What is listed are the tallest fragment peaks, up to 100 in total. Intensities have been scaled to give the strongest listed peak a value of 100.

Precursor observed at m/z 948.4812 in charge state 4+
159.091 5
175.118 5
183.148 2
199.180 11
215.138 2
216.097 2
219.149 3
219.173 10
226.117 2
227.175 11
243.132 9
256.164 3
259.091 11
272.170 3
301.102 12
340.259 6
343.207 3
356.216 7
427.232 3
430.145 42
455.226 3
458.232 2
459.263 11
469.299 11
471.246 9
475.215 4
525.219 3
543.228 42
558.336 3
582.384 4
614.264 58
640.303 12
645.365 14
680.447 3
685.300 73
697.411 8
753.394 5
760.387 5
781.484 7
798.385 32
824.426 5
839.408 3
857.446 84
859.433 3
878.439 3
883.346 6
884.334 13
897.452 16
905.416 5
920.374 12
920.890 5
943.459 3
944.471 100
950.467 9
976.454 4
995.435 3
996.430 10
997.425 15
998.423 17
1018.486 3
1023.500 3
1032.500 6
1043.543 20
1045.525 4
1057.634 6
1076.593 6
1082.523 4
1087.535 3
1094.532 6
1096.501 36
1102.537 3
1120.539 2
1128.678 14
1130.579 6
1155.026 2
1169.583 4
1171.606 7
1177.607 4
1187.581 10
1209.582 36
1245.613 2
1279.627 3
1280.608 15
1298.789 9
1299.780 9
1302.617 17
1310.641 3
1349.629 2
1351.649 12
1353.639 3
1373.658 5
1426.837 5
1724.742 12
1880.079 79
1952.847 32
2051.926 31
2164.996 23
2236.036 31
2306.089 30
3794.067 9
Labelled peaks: 175.118 y1 +R, 459.263 y5, 558.336 y6 +V, 645.365 y7 +S, 760.387 y8 +D, 857.446 y9 +P, 944.471 y10 +S, 1043.543 y11 +V, 1130.579 y12 +S, 1187.581 y13 +G, 1302.617 y14 +N[Deamidated], 1373.658 y15 +A, 1310.641 y27^2, 227.175 b2 +LI, 340.259 b3 +L, 469.299 b4 +E, 582.384 b5 +L, 697.411 b6 +D, 1171.606 b10, 1169.583 y13-18, 199.180 a2, 356.216 ILE internal, 471.246 LELD internal, 475.215 PTFE internal
Candidates:
  LILELDPTFEPIPTHMNALGSQAN[Deamidated]GSVSPDSVGGGLR [98%]
Modifications: deamidation on N24
Precursor error: +1.9 ppm
Backbone bonds with an ion: 18 of 36
Protein: Tensin-3 (TNS3, Q68CZ2)
Protein's organism: Homo sapiens
Precursor neutral mass: 3789.896 Da
Stretches of unproven order: P7-E10, P11-Q22, G33-L36

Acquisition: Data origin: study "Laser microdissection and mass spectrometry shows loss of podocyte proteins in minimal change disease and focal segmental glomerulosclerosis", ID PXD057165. Organism: Homo sapiens. The sample: material: kidney glomeruli (laser-microdissected, FFPE biopsy); clinical group: membranous nephropathy. The protease used was trypsin. Measured on Q Exactive.